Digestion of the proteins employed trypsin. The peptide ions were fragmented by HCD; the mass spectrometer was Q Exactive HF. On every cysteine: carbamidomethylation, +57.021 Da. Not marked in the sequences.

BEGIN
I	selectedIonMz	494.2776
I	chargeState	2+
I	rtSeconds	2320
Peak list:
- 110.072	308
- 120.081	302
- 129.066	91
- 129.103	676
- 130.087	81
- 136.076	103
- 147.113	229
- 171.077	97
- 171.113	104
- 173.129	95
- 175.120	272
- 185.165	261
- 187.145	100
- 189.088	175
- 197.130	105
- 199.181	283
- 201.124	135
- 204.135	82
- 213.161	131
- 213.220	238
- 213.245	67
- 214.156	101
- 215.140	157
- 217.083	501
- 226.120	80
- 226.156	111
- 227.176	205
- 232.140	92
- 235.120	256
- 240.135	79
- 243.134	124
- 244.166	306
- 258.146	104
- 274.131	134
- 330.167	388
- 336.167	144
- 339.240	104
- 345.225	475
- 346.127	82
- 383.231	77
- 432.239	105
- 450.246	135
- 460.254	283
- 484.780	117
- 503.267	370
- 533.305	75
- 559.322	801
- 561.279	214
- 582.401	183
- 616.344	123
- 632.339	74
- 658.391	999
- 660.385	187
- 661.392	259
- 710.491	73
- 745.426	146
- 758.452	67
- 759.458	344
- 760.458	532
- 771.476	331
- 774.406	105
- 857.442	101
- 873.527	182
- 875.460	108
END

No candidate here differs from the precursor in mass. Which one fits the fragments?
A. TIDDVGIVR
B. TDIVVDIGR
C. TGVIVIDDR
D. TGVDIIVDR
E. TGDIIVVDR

Chosen: B (TDIVVDIGR). The counts of b and y ions that match are 4 for A, 9 for B, 2 for C, 2 for D and 1 for E.

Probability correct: 0.99
Ion assignments: 175.120 (y(1)), 189.088 (a(2)), 217.083 (b(2)), 232.140 (y(2)), 330.167 (b(3)), 345.225 (y(3)), 460.254 (y(4)), 559.322 (y(5)), 658.391 (y(6)), 771.476 (y(7))
Probable second peptide in the scan: HPTPQVTEDFLKPIKPK, 4+, precursor 494.53. Ions: 147.113 (y(1)), 235.120 (b(2)), 244.166 (y(2)), 336.167 (b(3)), 561.279 (b(5)), 582.401 (y(5)), 710.491 (y(6))